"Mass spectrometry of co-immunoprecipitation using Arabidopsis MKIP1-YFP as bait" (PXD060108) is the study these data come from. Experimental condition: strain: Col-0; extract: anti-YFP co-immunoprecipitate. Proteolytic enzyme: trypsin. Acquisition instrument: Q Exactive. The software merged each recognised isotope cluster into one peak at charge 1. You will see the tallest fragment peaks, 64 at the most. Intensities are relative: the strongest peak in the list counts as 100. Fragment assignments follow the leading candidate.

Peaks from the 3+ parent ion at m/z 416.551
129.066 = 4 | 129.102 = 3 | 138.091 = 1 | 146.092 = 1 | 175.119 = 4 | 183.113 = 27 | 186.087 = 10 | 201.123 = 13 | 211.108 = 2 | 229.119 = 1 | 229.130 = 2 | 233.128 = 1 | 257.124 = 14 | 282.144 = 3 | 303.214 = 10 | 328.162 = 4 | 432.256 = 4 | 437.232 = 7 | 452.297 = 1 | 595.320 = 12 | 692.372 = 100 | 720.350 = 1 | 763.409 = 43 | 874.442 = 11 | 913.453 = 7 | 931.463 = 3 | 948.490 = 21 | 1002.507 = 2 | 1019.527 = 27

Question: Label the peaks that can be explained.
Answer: 129.066: int(AG), 175.119: y1, 186.087: int(GQ), 201.123: a2, 211.108: b2-H2O, 229.119: b2, 257.124: int(AGQ), 282.144: b3-H2O, 303.214: y2, 328.162: int(AGQA), 432.256: y3, 437.232: y7-H2O²⁺, 595.320: y4, 692.372: y5, 763.409: y6, 874.442: y7-NH3, 931.463: y8-NH3, 948.490: y8, 1002.507: y9-NH3, 1019.527: y9

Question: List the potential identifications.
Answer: EVAGQAPYEKR 99%